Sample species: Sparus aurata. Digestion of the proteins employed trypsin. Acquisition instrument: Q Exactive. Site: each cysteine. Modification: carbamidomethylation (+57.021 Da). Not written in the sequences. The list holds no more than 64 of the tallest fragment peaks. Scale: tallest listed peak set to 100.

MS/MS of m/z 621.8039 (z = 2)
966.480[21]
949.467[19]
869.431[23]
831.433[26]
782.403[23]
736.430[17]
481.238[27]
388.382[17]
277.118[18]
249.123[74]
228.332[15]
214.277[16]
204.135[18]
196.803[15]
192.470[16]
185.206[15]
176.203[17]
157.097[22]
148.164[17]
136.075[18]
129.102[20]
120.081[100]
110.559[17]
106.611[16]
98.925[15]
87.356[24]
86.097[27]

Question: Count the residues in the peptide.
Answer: It has 11 residues.

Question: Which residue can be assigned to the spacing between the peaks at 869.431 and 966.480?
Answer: For a gap of 97.049, the match is proline (P), with residue mass 97.053.

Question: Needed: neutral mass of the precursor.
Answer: The neutral mass is 1241.593 Da, from (m/z − 1.00728) × 2.

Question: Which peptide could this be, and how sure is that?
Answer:
1. FEPSTSINYGK	high

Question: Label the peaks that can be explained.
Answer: Imm-L/I at 86.097, Imm-F at 120.081, y1-H2O at 129.102, Imm-Y at 136.075, y2 at 204.135, a2 at 249.123, b2 at 277.118, y4 at 481.238, y7 at 782.403, y8 at 869.431, y9-NH3 at 949.467, y9 at 966.480